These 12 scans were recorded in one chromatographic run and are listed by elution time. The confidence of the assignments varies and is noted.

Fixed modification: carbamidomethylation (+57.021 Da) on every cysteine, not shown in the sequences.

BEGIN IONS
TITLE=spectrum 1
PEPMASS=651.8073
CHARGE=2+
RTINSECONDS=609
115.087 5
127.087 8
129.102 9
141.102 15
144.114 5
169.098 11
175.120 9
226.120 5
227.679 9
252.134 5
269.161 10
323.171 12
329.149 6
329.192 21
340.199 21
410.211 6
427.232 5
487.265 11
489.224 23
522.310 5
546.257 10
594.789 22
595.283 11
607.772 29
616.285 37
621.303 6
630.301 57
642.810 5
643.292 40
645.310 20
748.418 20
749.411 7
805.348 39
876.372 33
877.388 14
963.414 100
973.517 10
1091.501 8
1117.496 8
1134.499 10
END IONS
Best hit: APK[+43.0058]SACGVCPGR [0.75]; else [+43.0058]-APKSACGVCPGR [0.10]
Ion assignments, taking the likeliest candidate: 175.12 y1 | 329.19 y3 | 489.22 y4 | 645.31 y6 | 805.35 y7 | 876.37 y8 | 963.41 y9 | 1134.50 y10 | 616.29 y11++ | 169.10 b2 | 340.20 b3 | 427.23 b4 | 1117.50 y10-NH3 | 607.77 y11-NH3++ | 323.17 b3-NH3 | 410.21 b4-NH3 | 141.10 a2 | 642.81 precursor-H2O++ | 643.29 precursor-NH3++ | 269.16 PK[+43.0058] internal

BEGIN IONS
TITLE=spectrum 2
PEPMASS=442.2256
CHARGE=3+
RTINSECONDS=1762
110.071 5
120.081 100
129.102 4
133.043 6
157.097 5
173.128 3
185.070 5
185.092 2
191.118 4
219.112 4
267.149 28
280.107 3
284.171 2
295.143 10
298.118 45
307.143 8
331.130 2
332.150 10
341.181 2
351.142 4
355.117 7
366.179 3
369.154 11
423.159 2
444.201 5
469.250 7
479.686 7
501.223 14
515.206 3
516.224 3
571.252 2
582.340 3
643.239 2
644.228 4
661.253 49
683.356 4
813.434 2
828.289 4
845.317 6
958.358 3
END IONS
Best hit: GDT[-18.0106]LMAATLGQHK [0.15]; else GD[-18.0106]TLMAATLGQHK [0.15]; else GDTLMAAT[-18.0106]LGQHK [0.05]
Ion assignments, taking the likeliest candidate: 284.17 y2 | 469.25 y4 | 582.34 y5 | 571.25 b6 | 129.10 y1-H2O | 267.15 y2-NH3 | 110.07 Imm-H

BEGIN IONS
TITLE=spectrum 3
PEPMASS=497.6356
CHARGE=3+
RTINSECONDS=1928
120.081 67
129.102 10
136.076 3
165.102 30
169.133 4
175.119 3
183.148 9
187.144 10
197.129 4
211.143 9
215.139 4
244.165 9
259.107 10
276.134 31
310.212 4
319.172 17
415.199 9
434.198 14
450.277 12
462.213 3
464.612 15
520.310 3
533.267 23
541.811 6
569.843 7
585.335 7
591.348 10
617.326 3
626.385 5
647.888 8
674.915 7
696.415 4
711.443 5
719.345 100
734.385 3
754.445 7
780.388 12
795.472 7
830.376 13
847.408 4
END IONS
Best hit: VPLVAEKPLK[+43.0058]EPK [0.25]; else VPLVAEK[+43.0058]PLKEPK [0.10]
Ion assignments, taking the likeliest candidate: 244.17 y2 | 754.45 y6 | 541.81 y9++ | 591.35 y10++ | 647.89 y11++ | 696.42 y12++ | 464.61 y12+++ | 197.13 b2 | 310.21 b3 | 129.10 y1-H2O | 169.13 a2

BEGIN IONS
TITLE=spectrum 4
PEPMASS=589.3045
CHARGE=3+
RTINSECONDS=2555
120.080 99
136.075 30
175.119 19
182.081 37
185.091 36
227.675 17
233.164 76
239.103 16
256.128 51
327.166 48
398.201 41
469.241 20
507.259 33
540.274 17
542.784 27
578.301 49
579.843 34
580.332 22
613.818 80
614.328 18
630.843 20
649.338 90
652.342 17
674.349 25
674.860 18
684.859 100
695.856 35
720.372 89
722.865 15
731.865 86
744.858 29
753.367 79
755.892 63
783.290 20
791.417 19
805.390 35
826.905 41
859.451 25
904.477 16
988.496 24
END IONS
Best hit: LFDSTTLEHQK[+43.0058]TFR [0.85]
Ion assignments: 175.12 y1 | 859.45 y6 | 988.50 y7 | 652.34 y10++ | 695.86 y11++ | 753.37 y12++ | 826.91 y13++ | 722.87 b12++ | 542.78 y8-NH3++ | 744.86 y12-NH3++ | 233.16 a2 | 120.08 Imm-F

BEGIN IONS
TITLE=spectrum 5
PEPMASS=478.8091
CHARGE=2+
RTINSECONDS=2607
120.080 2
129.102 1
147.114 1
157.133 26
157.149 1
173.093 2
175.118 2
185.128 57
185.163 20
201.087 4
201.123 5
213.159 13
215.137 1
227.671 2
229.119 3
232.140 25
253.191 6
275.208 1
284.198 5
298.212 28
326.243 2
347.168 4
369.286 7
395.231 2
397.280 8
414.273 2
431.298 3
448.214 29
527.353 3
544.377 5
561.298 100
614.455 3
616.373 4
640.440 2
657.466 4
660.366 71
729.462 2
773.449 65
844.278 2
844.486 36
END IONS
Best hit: EAVLLLK[+43.0058]K [0.35]
Ion assignments: 147.11 y1 | 431.30 y3 | 544.38 y4 | 657.47 y5 | 201.09 b2 | 129.10 y1-H2O | 414.27 y3-NH3 | 527.35 y4-NH3 | 640.44 y5-NH3 | 395.23 b4-H2O | 173.09 a2

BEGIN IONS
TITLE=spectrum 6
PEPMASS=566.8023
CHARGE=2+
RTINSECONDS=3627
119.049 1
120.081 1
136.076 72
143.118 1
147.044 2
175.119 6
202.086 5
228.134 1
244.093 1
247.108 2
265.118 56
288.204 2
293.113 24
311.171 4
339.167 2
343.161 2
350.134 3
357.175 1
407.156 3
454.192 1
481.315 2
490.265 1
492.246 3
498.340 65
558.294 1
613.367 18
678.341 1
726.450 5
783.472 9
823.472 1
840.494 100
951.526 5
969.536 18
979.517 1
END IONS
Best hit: YEGGIDPILR [0.99]
Ion assignments: 175.12 y1 | 288.20 y2 | 498.34 y4 | 613.37 y5 | 726.45 y6 | 783.47 y7 | 840.49 y8 | 969.54 y9 | 293.11 b2 | 350.13 b3 | 407.16 b4 | 481.32 y4-NH3 | 823.47 y8-NH3 | 951.53 y9-H2O | 265.12 a2 | 558.29 precursor-NH3++ | 228.13 GGI internal | 244.09 EGG internal | 343.16 GGID internal | 357.18 EGGI internal | 136.08 Imm-Y

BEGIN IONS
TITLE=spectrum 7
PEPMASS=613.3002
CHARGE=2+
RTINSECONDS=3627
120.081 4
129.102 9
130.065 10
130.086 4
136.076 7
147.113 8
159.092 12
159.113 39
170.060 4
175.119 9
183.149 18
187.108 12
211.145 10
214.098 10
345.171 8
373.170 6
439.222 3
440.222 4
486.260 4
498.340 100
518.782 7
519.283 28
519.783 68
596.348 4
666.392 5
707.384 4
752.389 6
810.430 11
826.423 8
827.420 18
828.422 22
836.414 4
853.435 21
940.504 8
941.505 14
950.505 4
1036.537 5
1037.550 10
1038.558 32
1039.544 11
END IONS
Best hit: WWTCFVK[+43.0058]R [0.40]
Ion assignments: 175.12 y1 | 752.39 y5 | 853.44 y6 | 373.17 b2 | 836.41 y6-NH3 | 345.17 a2 | 120.08 Imm-F | 159.09 Imm-W

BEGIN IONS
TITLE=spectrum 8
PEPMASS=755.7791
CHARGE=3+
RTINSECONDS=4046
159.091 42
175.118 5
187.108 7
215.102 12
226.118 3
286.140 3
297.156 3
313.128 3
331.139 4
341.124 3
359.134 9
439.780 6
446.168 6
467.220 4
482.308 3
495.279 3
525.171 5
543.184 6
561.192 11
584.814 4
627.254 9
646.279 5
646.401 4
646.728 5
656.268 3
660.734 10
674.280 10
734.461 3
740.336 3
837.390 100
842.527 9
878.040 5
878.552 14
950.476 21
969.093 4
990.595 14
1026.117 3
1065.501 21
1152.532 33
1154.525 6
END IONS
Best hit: DVAPQAPVHFLVIPK[+43.0058]KPIPR [0.20]; else DVAPQAPVHFLVIPKK[+43.0058]PIPR [0.15]
Ion assignments, taking the likeliest candidate: 175.12 y1 | 482.31 y4 | 878.55 y7 | 439.78 y7++ | 842.53 y14++ | 878.04 y15++ | 990.60 y17++ | 660.73 y17+++ | 1026.12 y18++ | 215.10 b2 | 286.14 b3 | 187.11 a2

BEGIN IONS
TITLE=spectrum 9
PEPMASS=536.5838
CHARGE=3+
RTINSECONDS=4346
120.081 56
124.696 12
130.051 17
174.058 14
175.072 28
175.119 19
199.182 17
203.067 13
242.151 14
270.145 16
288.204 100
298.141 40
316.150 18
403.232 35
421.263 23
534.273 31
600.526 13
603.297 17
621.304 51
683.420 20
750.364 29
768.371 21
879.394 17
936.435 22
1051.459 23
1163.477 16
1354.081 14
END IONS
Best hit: DSLLQDGE[-18.0106]FSMDLR [0.55]; else DSLLQD[-18.0106]GEFSMDLR [0.25]; else DSLLQDGEFS[-18.0106]MDLR [0.05]
Ion assignments, taking the likeliest candidate: 175.12 y1 | 288.20 y2 | 403.23 y3 | 534.27 y4 | 621.30 y5 | 768.37 y6 | 879.39 y7 | 936.44 y8 | 1051.46 y9 | 203.07 b2 | 316.15 b3 | 603.30 y5-H2O | 750.36 y6-H2O | 298.14 b3-H2O | 175.07 a2 | 242.15 LQ internal | 120.08 Imm-F

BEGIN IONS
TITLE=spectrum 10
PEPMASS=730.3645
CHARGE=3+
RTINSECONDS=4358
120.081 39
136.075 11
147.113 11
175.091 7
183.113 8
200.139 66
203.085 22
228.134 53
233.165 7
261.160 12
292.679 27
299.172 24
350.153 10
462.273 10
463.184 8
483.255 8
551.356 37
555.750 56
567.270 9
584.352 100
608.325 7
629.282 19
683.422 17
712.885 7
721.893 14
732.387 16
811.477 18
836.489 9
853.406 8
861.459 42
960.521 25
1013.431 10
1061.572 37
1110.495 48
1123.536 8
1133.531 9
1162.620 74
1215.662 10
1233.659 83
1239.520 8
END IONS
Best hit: IFFYQSPYDSEQVPQALR selected as M+1 [0.60]
Ion assignments: 584.35 y5 | 292.68 y5++ | 683.42 y6 | 811.48 y7 | 261.16 b2 | 233.17 a2 | 463.18 SPYD internal | 120.08 Imm-F | 136.08 Imm-Y

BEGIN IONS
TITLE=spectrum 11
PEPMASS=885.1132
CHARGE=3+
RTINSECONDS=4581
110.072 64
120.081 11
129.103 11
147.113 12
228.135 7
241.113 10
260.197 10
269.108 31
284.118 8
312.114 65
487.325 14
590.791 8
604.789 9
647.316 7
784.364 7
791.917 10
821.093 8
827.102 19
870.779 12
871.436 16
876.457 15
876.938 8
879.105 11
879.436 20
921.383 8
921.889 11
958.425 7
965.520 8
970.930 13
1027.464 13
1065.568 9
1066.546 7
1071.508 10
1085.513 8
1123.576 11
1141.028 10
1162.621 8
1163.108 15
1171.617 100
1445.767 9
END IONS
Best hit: [+43.0058]-MHPDLSPHLHTEECNVLINLLK [0.70]
Ion assignments: 147.11 y1 | 260.20 y2 | 487.33 y4 | 1445.77 y12 | 791.92 y13++ | 965.52 y16++ | 1065.57 y18++ | 1171.62 y20++ | 827.10 y21+++ | 312.11 b2 | 958.43 b8 | 1071.51 b9 | 604.79 b10++ | 784.36 b13++ | 921.38 b15++ | 970.93 b16++ | 1027.46 b17++ | 1141.03 b19++ | 129.10 y1-H2O | 1162.62 y20-H2O++ | 1163.11 y20-NH3++ | 284.12 a2 | 879.11 precursor-H2O+++ | 879.44 precursor-NH3+++ | 228.14 IN internal | 647.32 PDLSPH internal | 110.07 Imm-H | 921.89 b15++ 13C

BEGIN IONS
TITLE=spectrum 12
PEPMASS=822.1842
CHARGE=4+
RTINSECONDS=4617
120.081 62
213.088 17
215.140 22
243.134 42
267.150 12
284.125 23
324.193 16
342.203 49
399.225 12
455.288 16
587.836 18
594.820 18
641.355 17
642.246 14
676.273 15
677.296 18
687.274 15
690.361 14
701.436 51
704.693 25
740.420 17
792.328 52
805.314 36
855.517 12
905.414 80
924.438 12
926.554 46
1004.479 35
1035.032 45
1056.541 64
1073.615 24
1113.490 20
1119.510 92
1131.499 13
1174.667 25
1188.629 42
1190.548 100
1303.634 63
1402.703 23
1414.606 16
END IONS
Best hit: KGVLFGVPGAFTPGCSK[+43.0058]THLPGFVEQAEALK [0.35]
Ion assignments: 1188.63 y11 | 594.82 y11++ | 1056.54 y19++ | 704.69 y19+++ | 701.44 b7 | 855.52 b9 | 926.55 b10 | 1073.62 b11 | 1174.67 b12 | 587.84 b12++ | 120.08 Imm-F

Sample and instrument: The sample is from Homo sapiens. Proteins were subjected to digestion with trypsin. Fragmentation was carried out by HCD, with Orbitrap Exploris 480 as the instrument.